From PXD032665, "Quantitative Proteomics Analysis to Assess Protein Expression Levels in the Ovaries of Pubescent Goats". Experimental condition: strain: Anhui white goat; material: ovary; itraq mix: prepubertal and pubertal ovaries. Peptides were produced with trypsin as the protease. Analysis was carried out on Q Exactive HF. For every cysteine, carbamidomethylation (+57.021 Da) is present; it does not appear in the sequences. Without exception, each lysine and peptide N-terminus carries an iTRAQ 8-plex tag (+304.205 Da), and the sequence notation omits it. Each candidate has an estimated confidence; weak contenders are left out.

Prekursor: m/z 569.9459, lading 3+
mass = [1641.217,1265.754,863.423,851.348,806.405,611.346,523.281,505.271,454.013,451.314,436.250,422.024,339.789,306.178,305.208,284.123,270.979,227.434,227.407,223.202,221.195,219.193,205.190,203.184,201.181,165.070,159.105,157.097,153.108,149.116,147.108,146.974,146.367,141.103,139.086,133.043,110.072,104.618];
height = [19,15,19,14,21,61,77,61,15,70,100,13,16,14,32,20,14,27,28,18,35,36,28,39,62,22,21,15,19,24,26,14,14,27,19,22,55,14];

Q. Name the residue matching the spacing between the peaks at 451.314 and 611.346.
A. Between the peaks lies a gap of 160.032, matching cysteine (C) with carbamidomethylation, for which the residue mass is 160.031.

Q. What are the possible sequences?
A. MSPADGSM[Oxidation]CK
Confidence: secure
Next best: none found

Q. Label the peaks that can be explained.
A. y1 at 451.314; y2 at 611.346; y2^2 at 306.178; b1 at 436.250; b2 at 523.281; b5 at 806.405; b6 at 863.423; b2-H2O at 505.271; internal-PAD at 284.123; Imm-C(cam) at 133.043